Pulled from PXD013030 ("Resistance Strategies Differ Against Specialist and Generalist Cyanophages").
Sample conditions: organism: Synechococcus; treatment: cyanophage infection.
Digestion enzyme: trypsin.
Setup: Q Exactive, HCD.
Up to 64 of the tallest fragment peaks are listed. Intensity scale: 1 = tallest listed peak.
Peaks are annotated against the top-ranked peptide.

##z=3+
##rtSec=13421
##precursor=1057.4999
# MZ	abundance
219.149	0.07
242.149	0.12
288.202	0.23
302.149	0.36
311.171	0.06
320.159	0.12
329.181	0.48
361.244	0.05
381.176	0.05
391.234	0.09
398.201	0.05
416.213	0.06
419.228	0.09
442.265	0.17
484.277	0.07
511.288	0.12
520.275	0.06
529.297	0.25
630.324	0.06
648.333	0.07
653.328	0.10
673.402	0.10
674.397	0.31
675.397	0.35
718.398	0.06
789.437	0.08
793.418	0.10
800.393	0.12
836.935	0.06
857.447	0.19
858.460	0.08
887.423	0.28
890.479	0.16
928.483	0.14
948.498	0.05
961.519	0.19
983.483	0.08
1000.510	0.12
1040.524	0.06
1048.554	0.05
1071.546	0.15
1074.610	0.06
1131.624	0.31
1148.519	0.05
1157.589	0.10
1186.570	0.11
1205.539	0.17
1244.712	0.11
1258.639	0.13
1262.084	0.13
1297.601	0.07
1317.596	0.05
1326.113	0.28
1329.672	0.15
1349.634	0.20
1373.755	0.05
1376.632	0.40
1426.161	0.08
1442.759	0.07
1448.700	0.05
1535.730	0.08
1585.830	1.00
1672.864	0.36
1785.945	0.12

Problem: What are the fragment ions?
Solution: int(GAI) 242.149, y2 288.202, b3-H2O 302.149, b3 320.159, int(VTGA) 329.181, a4 391.234, b4 419.228, b5 520.275, b7-H2O 630.324, b7 648.333, y5 653.328, y6 800.393, b9-H2O 857.447, y7 887.423, y8-NH3 983.483, y8 1000.510, y9 1071.546, y20^2 1148.519, y10 1186.570, y21^2 1205.539, y22^2 1262.084, y23^2 1297.601, y24-NH3^2 1317.596, y24^2 1326.113, y11 1349.634, y25^2 1376.632, y26^2 1426.161, y12 1448.700, y13 1535.730

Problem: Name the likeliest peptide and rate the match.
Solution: ATFVTGAINSEDDADKSVYDALSFSYDLR - 99%